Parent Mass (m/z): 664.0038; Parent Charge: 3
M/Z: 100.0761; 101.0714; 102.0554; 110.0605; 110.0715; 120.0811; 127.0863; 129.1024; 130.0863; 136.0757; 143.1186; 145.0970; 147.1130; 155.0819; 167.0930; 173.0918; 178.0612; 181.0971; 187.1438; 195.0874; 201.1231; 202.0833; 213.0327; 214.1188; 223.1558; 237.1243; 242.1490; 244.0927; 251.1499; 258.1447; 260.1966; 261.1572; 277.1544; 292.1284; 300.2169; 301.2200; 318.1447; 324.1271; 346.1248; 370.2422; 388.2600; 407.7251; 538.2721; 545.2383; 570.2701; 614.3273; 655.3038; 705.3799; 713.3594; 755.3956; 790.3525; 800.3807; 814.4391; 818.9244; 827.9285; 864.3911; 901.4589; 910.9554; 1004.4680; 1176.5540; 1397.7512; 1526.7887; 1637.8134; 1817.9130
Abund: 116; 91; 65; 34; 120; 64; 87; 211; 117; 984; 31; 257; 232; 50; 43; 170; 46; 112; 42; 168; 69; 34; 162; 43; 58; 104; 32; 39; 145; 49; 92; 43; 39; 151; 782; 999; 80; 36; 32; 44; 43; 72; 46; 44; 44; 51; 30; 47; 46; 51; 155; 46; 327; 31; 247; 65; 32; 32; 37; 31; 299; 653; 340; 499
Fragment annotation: {"147.1130": "y1 +K", "260.1966": "y2 +L", "388.2600": "y3 +Q", "814.4391": "y7", "407.7251": "y7++", "614.3273": "y10++ +RQE", "1397.7512": "y12 +GL", "1526.7887": "y13 +E", "827.9285": "y14++ +Q", "1817.9130": "y15 +Y", "173.0918": "b2 +AT", "1176.5540": "b10", "129.1024": "y1-H2O", "130.0863": "y1-NH3", "370.2422": "y3-H2O", "1637.8134": "y14-NH3", "818.9244": "y14-H2O++", "155.0819": "b2-H2O", "318.1447": "b3-H2O", "901.4589": "b8-H2O", "145.0970": "a2", "202.0833": "SN internal", "242.1490": "QL internal", "292.1284": "YQ internal", "101.0714": "imm Q", "102.0554": "imm E", "136.0757": "imm Y"}
Call: ATYQEGLRQEPSNQQLK
ID confidence: 99%
Error: -1.0 ppm
Intensity explained: 56%
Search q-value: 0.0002
From protein: Stress-induced-phosphoprotein 1 (stip1, Q5RKM3)
Location: 93-109
Taxon: Danio rerio
Measured neutral mass: 1988.990 Da

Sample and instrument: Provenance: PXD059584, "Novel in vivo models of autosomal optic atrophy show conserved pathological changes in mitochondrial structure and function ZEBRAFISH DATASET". This sample is of Danio rerio origin. Recorded for this sample: material: larval heads. Peptides were generated by digestion with trypsin. Instrument: Q Exactive. Processing: isotope clusters collapsed and converted to charge 1; other peaks left as measured.